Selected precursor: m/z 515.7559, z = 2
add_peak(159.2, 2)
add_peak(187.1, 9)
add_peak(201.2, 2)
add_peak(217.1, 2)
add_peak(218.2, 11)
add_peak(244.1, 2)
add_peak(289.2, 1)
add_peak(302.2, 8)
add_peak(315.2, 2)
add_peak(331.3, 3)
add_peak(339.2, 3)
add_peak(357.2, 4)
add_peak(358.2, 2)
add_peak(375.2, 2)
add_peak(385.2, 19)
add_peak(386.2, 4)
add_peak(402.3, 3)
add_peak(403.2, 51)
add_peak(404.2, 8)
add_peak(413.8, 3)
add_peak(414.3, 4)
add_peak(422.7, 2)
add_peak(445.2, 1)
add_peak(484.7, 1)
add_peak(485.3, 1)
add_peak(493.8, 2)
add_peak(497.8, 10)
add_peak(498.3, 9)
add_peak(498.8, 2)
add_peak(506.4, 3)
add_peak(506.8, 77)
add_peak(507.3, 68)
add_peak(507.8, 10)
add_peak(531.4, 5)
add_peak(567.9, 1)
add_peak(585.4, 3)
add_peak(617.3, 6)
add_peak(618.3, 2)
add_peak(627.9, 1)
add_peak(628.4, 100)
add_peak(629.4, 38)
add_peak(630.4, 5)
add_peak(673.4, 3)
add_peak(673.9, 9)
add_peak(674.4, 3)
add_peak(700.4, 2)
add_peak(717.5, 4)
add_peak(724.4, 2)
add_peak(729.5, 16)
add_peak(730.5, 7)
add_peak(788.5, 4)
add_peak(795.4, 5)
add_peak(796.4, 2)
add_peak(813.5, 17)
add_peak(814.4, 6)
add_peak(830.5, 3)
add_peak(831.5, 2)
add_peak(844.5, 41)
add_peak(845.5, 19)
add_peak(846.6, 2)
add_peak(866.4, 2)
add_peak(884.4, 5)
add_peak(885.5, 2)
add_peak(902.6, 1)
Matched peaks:
- 218.2: y2 +AK
- 331.3: y3 +I
- 402.3: y4 +A
- 531.4: y5 +E
- 628.4: y6 +P
- 729.5: y7 +T
- 844.5: y8 +D
- 187.1: b2 +AD
- 302.2: b3 +D
- 403.2: b4 +T
- 700.4: b7 +PEA
- 813.5: b8 +I
- 884.4: b9 +A
- 385.2: b4-H2O
- 795.4: b8-H2O
- 866.4: b9-H2O
- 375.2: a4
- 506.8: precursor-H2O^2
- 404.2: b4 iso1
- 730.5: y7 iso1
- 796.4: b8-H2O iso1
- 814.4: b8 iso1
- 845.5: y8 iso1
- 885.5: b9 iso1
Call: ADDTPEAIAK - near certain, 99%
PTMs: none
Molecular formula: C43H71N11O18
Calculated monoisotopic mass: 1029.4979 Da
Cleavages seen: 8 of 9
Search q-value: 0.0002
Protein's organism: Bifidobacterium longum
Residues whose order the peaks leave open: A1-D2

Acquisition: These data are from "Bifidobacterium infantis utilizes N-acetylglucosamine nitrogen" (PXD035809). The study covers Bifidobacterium longum subsp. infantis and Bifidobacterium longum subsp. infantis ATCC 15697 = JCM 1222 = DSM 20088. Conditions of this sample: strain: ATCC 15697 (UMA 272); material: cells; medium: modified MRS with L-cysteine 0.03% only; time: mid-exponential phase. The enzyme used for digestion was trypsin. The instrument was Orbitrap Fusion. The fragment scans are low resolution (about ±0.5 m/z).